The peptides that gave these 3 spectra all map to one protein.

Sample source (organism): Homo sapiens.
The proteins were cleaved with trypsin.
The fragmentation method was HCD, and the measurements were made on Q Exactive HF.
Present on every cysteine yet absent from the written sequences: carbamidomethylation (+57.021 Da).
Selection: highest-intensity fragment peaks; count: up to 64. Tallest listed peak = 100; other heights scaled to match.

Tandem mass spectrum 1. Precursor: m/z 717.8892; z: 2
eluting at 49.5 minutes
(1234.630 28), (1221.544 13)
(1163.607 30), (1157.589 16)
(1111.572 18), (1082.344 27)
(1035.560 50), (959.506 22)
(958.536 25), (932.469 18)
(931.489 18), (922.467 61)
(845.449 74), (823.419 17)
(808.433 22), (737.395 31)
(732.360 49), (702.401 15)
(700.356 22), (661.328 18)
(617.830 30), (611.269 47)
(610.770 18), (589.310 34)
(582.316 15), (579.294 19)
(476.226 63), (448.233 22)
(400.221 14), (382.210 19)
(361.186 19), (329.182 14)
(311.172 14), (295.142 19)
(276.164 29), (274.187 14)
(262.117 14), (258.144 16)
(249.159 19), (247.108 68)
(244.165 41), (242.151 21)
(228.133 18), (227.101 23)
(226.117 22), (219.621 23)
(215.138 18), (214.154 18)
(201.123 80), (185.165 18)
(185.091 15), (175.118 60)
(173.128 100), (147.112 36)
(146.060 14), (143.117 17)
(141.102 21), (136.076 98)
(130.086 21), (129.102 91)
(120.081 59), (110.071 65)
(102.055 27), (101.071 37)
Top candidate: SLAGALNAGFKETR, 99%
Fragment annotation:
(1234.630 28) y12, (1221.544 13) n/a
(1163.607 30) y11, (1157.589 16) n/a
(1111.572 18) n/a, (1082.344 27) n/a
(1035.560 50) y9, (959.506 22) n/a
(958.536 25) n/a, (932.469 18) n/a
(931.489 18) n/a, (922.467 61) y8
(845.449 74) n/a, (823.419 17) n/a
(808.433 22) y7, (737.395 31) y6
(732.360 49) n/a, (702.401 15) n/a
(700.356 22) n/a, (661.328 18) n/a
(617.830 30) y12²⁺, (611.269 47) n/a
(610.770 18) n/a, (589.310 34) n/a
(582.316 15) y11²⁺, (579.294 19) n/a
(476.226 63) n/a, (448.233 22) n/a
(400.221 14) b5, (382.210 19) b5-H2O
(361.186 19) n/a, (329.182 14) b4
(311.172 14) b4-H2O, (295.142 19) n/a
(276.164 29) y2, (274.187 14) n/a
(262.117 14) n/a, (258.144 16) n/a
(249.159 19) n/a, (247.108 68) n/a
(244.165 41) a3, (242.151 21) internal LAG
(228.133 18) n/a, (227.101 23) n/a
(226.117 22) n/a, (219.621 23) n/a
(215.138 18) n/a, (214.154 18) n/a
(201.123 80) b2, (185.165 18) n/a
(185.091 15) n/a, (175.118 60) y1
(173.128 100) a2, (147.112 36) n/a
(146.060 14) n/a, (143.117 17) n/a
(141.102 21) n/a, (136.076 98) n/a
(130.086 21) n/a, (129.102 91) n/a
(120.081 59) immonium F, (110.071 65) n/a
(102.055 27) immonium E, (101.071 37) n/a

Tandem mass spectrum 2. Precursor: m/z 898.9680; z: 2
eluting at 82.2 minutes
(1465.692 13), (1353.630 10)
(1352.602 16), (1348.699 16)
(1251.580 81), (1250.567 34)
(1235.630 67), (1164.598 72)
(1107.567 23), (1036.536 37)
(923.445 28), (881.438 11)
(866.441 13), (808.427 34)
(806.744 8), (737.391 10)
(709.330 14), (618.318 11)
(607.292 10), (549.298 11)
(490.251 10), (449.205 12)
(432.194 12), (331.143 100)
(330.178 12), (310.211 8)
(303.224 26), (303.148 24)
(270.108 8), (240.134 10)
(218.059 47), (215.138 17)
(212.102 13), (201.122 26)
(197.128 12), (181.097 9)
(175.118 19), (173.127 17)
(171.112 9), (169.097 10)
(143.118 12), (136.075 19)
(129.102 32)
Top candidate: VDFSLAGALN[Deamidated]AGFKETR, 99%
Fragment annotation:
(1465.692 13) n/a, (1353.630 10) n/a
(1352.602 16) n/a, (1348.699 16) y13
(1251.580 81) n/a, (1250.567 34) n/a
(1235.630 67) y12, (1164.598 72) y11
(1107.567 23) y10, (1036.536 37) y9
(923.445 28) y8, (881.438 11) n/a
(866.441 13) n/a, (808.427 34) y7
(806.744 8) n/a, (737.391 10) y6
(709.330 14) n/a, (618.318 11) y12²⁺
(607.292 10) n/a, (549.298 11) n/a
(490.251 10) n/a, (449.205 12) b4
(432.194 12) n/a, (331.143 100) n/a
(330.178 12) n/a, (310.211 8) n/a
(303.224 26) n/a, (303.148 24) n/a
(270.108 8) n/a, (240.134 10) n/a
(218.059 47) n/a, (215.138 17) n/a
(212.102 13) n/a, (201.122 26) n/a
(197.128 12) n/a, (181.097 9) n/a
(175.118 19) y1, (173.127 17) n/a
(171.112 9) n/a, (169.097 10) n/a
(143.118 12) n/a, (136.075 19) n/a
(129.102 32) n/a

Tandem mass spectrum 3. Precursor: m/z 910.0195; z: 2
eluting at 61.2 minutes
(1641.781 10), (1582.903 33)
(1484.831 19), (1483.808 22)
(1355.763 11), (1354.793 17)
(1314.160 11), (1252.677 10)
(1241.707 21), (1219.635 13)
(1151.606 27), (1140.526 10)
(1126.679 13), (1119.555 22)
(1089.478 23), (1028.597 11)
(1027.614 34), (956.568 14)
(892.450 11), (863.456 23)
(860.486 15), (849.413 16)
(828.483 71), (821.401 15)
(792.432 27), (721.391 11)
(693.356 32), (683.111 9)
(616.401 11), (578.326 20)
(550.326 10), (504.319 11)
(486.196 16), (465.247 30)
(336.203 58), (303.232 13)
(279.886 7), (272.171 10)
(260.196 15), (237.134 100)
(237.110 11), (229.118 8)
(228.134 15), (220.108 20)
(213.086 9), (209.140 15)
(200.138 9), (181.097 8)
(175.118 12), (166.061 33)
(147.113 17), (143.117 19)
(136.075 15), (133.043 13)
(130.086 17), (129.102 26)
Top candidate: VHVELDVAKPDLTAALK, 99%
Fragment annotation:
(1641.781 10) n/a, (1582.903 33) y15
(1484.831 19) n/a, (1483.808 22) n/a
(1355.763 11) n/a, (1354.793 17) y13
(1314.160 11) n/a, (1252.677 10) n/a
(1241.707 21) y12, (1219.635 13) n/a
(1151.606 27) n/a, (1140.526 10) n/a
(1126.679 13) y11, (1119.555 22) n/a
(1089.478 23) n/a, (1028.597 11) n/a
(1027.614 34) y10, (956.568 14) y9
(892.450 11) n/a, (863.456 23) b8
(860.486 15) y16²⁺, (849.413 16) n/a
(828.483 71) y8, (821.401 15) n/a
(792.432 27) b7, (721.391 11) n/a
(693.356 32) b6, (683.111 9) n/a
(616.401 11) y6, (578.326 20) b5
(550.326 10) n/a, (504.319 11) n/a
(486.196 16) n/a, (465.247 30) b4
(336.203 58) b3, (303.232 13) n/a
(279.886 7) n/a, (272.171 10) n/a
(260.196 15) y2, (237.134 100) b2
(237.110 11) n/a, (229.118 8) internal VE
(228.134 15) n/a, (220.108 20) n/a
(213.086 9) internal PD, (209.140 15) a2
(200.138 9) internal AK, (181.097 8) n/a
(175.118 12) n/a, (166.061 33) n/a
(147.113 17) y1, (143.117 19) n/a
(136.075 15) n/a, (133.043 13) n/a
(130.086 17) y1-NH3, (129.102 26) y1-H2O

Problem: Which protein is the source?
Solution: Glial fibrillary acidic protein (GFAP, P14136).

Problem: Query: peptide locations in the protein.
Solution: VDFSLAGALNAGFKETR (50-66), SLAGALNAGFKETR (53-66), VHVELDVAKPDLTAALK (220-236).

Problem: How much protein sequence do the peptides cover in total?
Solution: 34 of 432 residues; coverage 8%.